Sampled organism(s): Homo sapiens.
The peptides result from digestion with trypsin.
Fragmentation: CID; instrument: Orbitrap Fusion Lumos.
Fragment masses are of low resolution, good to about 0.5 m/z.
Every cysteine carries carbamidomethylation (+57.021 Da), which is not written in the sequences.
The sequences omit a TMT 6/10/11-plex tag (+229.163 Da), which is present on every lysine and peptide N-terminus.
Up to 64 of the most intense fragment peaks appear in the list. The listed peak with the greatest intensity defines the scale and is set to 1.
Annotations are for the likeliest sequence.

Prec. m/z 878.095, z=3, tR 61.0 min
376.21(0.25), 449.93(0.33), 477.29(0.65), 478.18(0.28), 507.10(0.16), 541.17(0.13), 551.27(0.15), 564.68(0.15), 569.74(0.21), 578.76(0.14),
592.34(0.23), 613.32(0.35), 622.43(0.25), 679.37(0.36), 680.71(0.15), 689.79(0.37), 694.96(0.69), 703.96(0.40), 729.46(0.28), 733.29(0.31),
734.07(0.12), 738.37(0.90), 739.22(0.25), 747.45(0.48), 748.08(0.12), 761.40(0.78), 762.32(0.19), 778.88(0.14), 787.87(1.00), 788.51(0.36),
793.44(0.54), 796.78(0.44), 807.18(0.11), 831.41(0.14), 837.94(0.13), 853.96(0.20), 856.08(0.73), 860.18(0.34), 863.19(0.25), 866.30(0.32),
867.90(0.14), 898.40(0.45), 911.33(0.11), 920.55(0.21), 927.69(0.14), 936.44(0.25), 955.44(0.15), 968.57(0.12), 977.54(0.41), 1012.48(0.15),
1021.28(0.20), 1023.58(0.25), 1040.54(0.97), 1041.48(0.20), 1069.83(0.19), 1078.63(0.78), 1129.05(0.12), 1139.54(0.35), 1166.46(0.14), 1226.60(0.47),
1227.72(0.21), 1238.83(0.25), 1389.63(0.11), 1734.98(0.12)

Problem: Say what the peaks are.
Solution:
y1: 376.21
y2: 477.29
y3: 592.34
y4: 679.37
y5: 793.44
y7: 1040.54
y8: 1139.54
y9: 1226.60
y10: 1389.63
y16^2+: 936.44
y20^2+: 1166.46
b3: 551.27
b5: 761.40
b6: 898.40
b6^2+: 449.93
b7: 955.44
b8: 1012.48
b8^2+: 507.10
b10^2+: 578.76
b11^2+: 622.43
b12^2+: 703.96
b13^2+: 747.45
b14^2+: 796.78
b16^2+: 920.55
b17^2+: 977.54
b18^2+: 1021.28
b19^2+: 1078.63
b20^2+: 1129.05
b10-H2O^2+: 569.74
b11-H2O^2+: 613.32
b14-H2O^2+: 787.87
b16-H2O^2+: 911.33
b17-H2O^2+: 968.57
y18^3+ or b12-H2O^2+: 694.96
b13-H2O^2+ or y11^2+: 738.37
y15^2+ or b15-H2O^2+: 867.90
y2 iso1: 478.18
b5 iso1: 762.32
y9 iso1: 1227.72

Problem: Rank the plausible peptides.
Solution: AYSPLHGGSGSYSVCSNSDTK
Confidence: very strong

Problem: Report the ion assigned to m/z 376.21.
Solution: m/z 376.21, ion y1, the last residue (K), charge 1+.

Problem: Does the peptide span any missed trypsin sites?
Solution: No.